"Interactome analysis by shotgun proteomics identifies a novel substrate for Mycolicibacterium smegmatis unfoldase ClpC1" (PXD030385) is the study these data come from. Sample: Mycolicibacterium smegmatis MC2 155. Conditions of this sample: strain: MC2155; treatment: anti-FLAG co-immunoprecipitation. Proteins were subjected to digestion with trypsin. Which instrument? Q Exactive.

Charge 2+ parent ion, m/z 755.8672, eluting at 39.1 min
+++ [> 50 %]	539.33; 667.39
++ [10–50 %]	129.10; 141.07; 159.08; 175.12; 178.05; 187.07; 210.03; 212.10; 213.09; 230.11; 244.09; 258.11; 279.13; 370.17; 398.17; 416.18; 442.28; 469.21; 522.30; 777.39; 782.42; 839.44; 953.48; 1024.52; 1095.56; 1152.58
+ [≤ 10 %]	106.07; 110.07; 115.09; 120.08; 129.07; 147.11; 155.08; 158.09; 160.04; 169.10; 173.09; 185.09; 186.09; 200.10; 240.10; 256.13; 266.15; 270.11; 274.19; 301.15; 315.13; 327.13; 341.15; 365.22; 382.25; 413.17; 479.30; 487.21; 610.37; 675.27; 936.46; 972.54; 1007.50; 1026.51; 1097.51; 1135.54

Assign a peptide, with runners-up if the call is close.
ADATGAANGDGAPPAVR
How sure: 99%

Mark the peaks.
[(175.12, "y1"), (274.19, "y2"), (442.28, "y4"), (539.33, "y5"), (610.37, "y6"), (667.39, "y7"), (782.42, "y8"), (839.44, "y9"), (953.48, "y10"), (1024.52, "y11"), (1095.56, "y12"), (1152.58, "y13"), (187.07, "b2"), (258.11, "b3"), (416.18, "b5"), (487.21, "b6"), (158.09, "y1-NH3"), (522.30, "y5-NH3"), (936.46, "y10-NH3"), (1135.54, "y13-NH3"), (240.10, "b3-H2O"), (341.15, "b4-H2O"), (398.17, "b5-H2O"), (469.21, "b6-H2O"), (159.08, "a2"), (230.11, "a3"), (129.07, "int(GA)"), (155.08, "int(AT-H2O)"), (169.10, "int(AP)"), (173.09, "int(AT)"), (186.09, "int(AN)"), (200.10, "int(GAA)"), (244.09, "int(DGA)"), (266.15, "int(APP)"), (301.15, "int(ATGA)"), (365.22, "int(PPAV)")]

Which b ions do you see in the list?
b2, b3, b5 and b6.

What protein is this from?
ABC amino acid transporter, permease component (MSMEI_6142, I7GAJ0), residues 256 to 272 (shared; other genes: 1).

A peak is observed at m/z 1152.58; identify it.
At m/z 1152.58 the ion is y13, which denotes the last 13 residues (GAANGDGAPPAVR), charge 1+.

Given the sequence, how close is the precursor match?
Using the theoretical m/z of 755.8659, one obtains an error of +1.8 ppm.